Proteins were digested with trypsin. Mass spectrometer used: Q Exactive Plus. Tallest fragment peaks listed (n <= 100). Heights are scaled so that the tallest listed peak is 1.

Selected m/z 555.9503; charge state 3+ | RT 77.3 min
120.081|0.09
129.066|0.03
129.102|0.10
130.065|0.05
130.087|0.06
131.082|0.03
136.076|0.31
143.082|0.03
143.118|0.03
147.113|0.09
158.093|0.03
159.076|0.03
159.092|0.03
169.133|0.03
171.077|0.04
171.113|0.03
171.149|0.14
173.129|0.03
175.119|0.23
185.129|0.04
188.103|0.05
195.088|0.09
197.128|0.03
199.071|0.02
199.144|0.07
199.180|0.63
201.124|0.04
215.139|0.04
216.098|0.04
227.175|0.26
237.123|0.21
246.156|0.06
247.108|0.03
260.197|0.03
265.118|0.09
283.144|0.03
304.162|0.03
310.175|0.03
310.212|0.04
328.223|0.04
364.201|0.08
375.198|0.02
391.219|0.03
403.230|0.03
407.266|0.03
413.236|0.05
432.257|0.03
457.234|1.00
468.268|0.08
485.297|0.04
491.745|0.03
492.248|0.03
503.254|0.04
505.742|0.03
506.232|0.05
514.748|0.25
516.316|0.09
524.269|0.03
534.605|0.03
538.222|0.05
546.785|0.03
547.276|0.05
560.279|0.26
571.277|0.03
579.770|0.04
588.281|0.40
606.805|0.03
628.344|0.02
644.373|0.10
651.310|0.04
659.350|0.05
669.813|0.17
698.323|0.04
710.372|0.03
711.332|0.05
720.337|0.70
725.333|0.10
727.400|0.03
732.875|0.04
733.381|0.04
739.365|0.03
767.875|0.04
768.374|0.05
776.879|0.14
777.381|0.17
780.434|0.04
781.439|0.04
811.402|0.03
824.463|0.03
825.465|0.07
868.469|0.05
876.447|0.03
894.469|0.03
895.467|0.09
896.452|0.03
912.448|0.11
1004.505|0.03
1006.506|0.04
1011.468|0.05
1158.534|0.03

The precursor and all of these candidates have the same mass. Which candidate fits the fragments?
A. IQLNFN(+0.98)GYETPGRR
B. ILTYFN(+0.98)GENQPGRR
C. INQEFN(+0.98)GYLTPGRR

B
A count of matched b and y ions gives 3 for A, 12 for B and 3 for C.

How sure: secure, 99%
Peak labels:
  120.081 immonium F
  136.076 immonium Y
  158.093 y1-NH3
  175.119 y1
  197.128 internal LT-H2O
  199.180 a2
  215.139 internal LT
  227.175 b2
  237.123 internal TY-CO
  247.108 internal TY-H2O
  265.118 internal TY
  310.212 b3-H2O
  328.223 b3
  364.201 y6++
  457.234 y8++
  468.268 y4-NH3
  485.297 y4
  505.742 y9-H2O++
  506.232 y9-NH3++
  514.748 y9++
  579.770 y10-NH3++
  588.281 y10++
  669.813 y11++
  710.372 y6-NH3
  711.332 y12-H2O++
  720.337 y12++
  727.400 y6
  767.875 y13-H2O++
  768.374 y13-H2O++ isotope
  776.879 y13++
  777.381 y13++ isotope
  1011.468 y9-NH3
  1158.534 y10-NH3